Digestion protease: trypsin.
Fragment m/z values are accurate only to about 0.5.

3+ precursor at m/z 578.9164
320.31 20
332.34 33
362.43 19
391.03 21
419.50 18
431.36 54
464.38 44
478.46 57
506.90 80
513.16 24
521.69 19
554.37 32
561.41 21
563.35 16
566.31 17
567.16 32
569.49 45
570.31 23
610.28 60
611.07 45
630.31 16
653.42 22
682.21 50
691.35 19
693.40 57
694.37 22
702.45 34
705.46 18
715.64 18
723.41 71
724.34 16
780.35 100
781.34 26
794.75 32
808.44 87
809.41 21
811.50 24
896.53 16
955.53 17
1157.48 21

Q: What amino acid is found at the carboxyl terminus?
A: Lysine, K.

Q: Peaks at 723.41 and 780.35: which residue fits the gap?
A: The match is glycine (G): gap 56.94, residue mass 57.02.

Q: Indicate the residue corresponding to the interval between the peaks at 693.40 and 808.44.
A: A difference of 115.04 is observed; it matches aspartate (D), residue mass 115.03.

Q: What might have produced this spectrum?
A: AM(ox)M(ox)DEIGFDDFVNAK [99%]

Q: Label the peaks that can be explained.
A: 780.35: b7, 808.44: y7, 506.90: y9 2+, 723.41: b6, 610.28: b5, 478.46: y8 2+, 693.40: y6, 431.36: y4, 464.38: b8 2+, 702.45: b12 2+, 332.34: y3, 794.75: b14 2+, 781.34: b7 13C, 694.37: y6 13C, 391.03: b7 2+, 1157.48: b10, 809.41: y7 13C, 561.41: y5-NH3, 521.69: b9 2+, 362.43: b6 2+, 955.53: y8, 724.34: b6 13C, 563.35: y10 2+

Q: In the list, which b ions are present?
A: b5, b6, b7, b8, b9, b10, b12 and b14.

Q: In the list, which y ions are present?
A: y3, y4, y6, y7, y8, y9 and y10.

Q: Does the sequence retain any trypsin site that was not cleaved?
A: Missed sites: 0.